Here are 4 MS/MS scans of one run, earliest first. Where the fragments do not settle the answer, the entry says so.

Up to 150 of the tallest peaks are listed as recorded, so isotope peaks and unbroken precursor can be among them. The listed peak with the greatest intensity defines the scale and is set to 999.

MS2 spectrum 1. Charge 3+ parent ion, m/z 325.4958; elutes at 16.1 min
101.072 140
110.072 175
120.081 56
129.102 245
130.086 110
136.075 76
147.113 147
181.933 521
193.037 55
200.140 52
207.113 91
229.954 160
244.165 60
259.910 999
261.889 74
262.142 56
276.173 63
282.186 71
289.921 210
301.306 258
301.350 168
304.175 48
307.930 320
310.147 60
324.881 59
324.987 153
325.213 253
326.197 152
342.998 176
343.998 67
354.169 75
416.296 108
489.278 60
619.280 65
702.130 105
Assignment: unassigned

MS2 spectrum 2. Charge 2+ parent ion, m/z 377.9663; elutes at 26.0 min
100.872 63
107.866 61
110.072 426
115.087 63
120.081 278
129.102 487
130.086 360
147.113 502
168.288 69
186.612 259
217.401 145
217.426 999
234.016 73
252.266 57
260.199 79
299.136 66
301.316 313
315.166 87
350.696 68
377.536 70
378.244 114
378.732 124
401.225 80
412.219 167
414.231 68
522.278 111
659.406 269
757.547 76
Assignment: none found

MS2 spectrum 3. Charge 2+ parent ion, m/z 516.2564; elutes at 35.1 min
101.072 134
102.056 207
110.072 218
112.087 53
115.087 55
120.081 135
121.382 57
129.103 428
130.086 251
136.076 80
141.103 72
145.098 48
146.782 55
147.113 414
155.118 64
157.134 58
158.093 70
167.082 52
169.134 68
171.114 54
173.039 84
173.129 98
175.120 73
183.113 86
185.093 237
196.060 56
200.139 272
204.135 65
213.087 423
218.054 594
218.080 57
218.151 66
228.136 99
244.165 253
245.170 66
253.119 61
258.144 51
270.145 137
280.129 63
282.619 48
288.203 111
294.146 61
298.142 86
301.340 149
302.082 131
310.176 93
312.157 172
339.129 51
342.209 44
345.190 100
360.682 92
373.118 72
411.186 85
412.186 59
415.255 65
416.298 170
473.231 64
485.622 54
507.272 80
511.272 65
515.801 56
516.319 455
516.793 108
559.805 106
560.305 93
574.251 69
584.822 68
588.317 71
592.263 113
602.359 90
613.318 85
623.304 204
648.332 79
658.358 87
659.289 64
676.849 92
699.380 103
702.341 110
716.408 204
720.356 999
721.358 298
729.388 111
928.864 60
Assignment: DPVPPSEYK (80%)
Peak labels: 720.356 [y6]; 129.103 [y1-H2O]; 213.087 [b2]; 147.113 [y1]; 721.358 [y6 13C]; 130.086 [y1-NH3]; 185.093 [a2]; 102.056 [E immonium]; 623.304 [y5]; 312.157 [b3]; 702.341 [y6-H2O]; 310.176 [y2]; 360.682 [y6^2+]; 411.186 [int PPSE]; 136.076 [Y immonium]; 574.251 [int PPSEY]; 294.146 [b3-H2O]

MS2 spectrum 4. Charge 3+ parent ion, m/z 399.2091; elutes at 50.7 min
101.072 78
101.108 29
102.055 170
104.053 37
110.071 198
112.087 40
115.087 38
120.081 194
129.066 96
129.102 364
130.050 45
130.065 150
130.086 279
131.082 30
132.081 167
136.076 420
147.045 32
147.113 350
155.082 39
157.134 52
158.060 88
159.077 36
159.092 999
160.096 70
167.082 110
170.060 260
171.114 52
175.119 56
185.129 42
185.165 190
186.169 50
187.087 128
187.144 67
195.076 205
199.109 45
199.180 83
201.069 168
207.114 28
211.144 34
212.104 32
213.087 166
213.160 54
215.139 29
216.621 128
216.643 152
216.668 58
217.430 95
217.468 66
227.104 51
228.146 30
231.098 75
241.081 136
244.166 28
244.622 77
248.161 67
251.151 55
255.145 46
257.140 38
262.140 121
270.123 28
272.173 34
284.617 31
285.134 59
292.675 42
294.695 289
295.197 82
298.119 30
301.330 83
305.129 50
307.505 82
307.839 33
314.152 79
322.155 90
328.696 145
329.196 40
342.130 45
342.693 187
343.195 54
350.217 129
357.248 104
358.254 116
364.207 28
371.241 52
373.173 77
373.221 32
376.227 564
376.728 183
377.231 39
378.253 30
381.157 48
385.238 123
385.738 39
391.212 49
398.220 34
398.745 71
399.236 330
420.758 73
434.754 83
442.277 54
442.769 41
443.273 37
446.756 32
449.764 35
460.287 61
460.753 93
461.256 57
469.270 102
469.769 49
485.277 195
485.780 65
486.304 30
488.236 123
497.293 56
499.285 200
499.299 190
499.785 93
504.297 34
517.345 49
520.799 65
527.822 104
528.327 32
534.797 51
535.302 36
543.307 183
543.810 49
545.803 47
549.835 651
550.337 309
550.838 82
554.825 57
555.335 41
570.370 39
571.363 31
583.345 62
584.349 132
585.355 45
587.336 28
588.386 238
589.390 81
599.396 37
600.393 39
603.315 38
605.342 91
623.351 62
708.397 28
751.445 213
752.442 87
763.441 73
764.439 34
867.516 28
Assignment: EEWYARITK (95%)
Bonds covered: 6 of 8
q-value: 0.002
Taxon: Mus musculus
Peak labels: 159.092 [W immonium]; 376.227 [y6^2+]; 136.076 [Y immonium]; 129.102 [y1-H2O]; 147.113 [y1]; 294.695 [y5^2+]; 130.086 [y1-NH3]; 588.386 [y5]; 751.445 [y6]; 376.728 [y6^2+ 13C]; 102.055 [a1]; 241.081 [b2-H2O]; 469.270 [y7^2+]; 460.753 [y7-NH3^2+]; 752.442 [y6 13C]; 295.197 [y5^2+ 13C]; 589.390 [y5 13C]; 231.098 [a2]; 160.096 [W immonium 13C]; 248.161 [y2]; 461.256 [y7-NH3^2+ 13C]; 442.277 [int ARIT]; 371.241 [int RIT]; 391.212 [int YAR]; 517.345 [y4]; 469.769 [y7^2+ 13C]; 112.087 [R-NH3 immonium]; 570.370 [y5-H2O]; 377.231 [y6^2+ 13C2]; 504.297 [int YARI]; 101.108 [K immonium]

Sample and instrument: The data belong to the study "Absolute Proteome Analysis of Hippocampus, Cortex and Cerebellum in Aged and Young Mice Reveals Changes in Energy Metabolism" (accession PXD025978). Sample from Mus musculus. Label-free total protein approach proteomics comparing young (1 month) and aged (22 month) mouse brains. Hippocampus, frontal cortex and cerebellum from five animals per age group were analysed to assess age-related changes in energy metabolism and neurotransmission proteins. Recorded for this sample: strain: C57BL/10J; extract: SDS lysate, MED FASP LysC and trypsin digest. The peptides result from digestion with trypsin. Spectra were acquired by HCD fragmentation; the instrument was Q Exactive HF.